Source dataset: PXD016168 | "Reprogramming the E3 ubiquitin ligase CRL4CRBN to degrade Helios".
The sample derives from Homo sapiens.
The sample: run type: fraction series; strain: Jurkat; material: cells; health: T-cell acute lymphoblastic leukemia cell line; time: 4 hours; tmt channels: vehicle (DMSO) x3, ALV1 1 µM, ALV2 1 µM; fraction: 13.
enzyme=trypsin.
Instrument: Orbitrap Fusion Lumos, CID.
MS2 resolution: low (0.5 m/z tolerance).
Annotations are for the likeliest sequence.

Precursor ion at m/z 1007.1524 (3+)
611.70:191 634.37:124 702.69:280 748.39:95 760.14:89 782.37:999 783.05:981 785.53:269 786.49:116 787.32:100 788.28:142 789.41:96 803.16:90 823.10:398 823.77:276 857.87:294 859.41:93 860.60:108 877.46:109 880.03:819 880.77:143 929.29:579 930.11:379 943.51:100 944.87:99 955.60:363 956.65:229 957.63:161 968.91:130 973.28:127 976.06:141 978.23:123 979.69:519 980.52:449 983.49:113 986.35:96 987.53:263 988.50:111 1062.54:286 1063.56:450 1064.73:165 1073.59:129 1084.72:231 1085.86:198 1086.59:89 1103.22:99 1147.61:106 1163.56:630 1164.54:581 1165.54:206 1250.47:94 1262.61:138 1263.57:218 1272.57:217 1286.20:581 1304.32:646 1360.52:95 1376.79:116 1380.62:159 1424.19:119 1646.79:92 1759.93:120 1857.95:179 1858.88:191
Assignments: y6 (748.39) | y9 (1062.54) | y10 (1163.56) | y11 (1262.61) | y18++ (968.91) | b5 (785.53) | b7 (955.60) | b8 (1084.72) | b14++ (823.10) | b16++ (929.29) | b17++ (979.69) | y7-NH3 (859.41) | y8-H2O (987.53) | b19-H2O++ (1063.56) | b5 iso1 (786.49) | b7 iso1 (956.65) | b8 iso1 (1085.86) | y10 iso1 (1164.54)
Best match: [+229.1629]-IAEEIGIEGSDDDALVTGEQDEELSR (90%)
Molecular formula: C122[13C]4H204N31[15N]O53
Calculated monoisotopic mass: 3018.4356 Da
Mass error: -0.1 ppm
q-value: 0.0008